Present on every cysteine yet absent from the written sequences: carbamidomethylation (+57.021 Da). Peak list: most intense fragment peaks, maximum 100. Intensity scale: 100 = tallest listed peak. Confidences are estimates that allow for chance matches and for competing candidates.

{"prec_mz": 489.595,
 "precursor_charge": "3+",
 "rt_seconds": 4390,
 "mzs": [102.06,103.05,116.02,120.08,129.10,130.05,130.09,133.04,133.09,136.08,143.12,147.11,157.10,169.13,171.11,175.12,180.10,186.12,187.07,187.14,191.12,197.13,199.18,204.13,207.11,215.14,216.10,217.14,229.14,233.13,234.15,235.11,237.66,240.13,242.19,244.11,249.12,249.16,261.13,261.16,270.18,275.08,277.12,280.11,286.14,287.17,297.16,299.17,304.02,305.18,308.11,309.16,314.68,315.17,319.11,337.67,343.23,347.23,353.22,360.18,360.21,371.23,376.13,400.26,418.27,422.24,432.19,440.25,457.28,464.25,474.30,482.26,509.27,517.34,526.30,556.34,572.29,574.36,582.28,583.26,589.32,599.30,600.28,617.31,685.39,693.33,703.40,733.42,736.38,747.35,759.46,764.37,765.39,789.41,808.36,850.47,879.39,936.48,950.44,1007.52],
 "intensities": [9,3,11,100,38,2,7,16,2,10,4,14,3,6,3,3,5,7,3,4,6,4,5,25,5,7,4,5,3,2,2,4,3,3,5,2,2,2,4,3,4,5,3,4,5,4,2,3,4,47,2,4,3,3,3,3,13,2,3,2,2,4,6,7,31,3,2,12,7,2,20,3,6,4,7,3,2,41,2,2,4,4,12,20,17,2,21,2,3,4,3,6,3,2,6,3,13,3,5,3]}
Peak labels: 147.11 = y1; 204.13 = y2; 305.18 = y3; 418.27 = y4; 517.34 = y5; 574.36 = y6; 703.40 = y7; 850.47 = y8; 242.19 = b2; 343.23 = b3; 457.28 = b4; 229.14 = b4^2; 617.31 = b5; 309.16 = b5^2; 764.37 = b6; 950.44 = b8; 129.10 = y1-18; 130.09 = y1-17; 186.12 = y2-18; 287.17 = y3-18; 400.26 = y4-18; 556.34 = y6-18; 685.39 = y7-18; 440.25 = b4-17; 599.30 = b5-18; 600.28 = b5-17; 747.35 = b6-17; 736.38 = a6; 157.10 = int GV; 187.07 = int EG; 187.14 = int LT-28; 197.13 = int LT-18; 215.14 = int LT; 216.10 = int TN; 249.12 = int FE-28; 270.18 = int GVL; 275.08 = int NC; 277.12 = int FE; 280.11 = int CF-28; 286.14 = int EGV; 308.11 = int CF; 371.23 = int GVLT; 376.13 = int TNC; 102.06 = immonium E; 120.08 = immonium F; 133.04 = immonium C(cam)
Ranking: {"KLTNCFEGVLTGK": "99%"}
PTMs: only the fixed ones; Monoisotopic mass: 1465.7599 Da; Bond coverage: 11 of 12; Protein: Glutamate dehydrogenase (gdhA, A0AAI8MPV1); Location: 182-194; Measured neutral mass: 1465.763 Da

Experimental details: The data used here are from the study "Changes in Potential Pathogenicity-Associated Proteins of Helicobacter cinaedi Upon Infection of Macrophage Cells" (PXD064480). Organism: Helicobacter cinaedi CCUG 18818 = ATCC BAA-847. Sample conditions: strain: ATCC BAA-847. Enzymatic digestion was performed using trypsin. The data come from Q Exactive HF.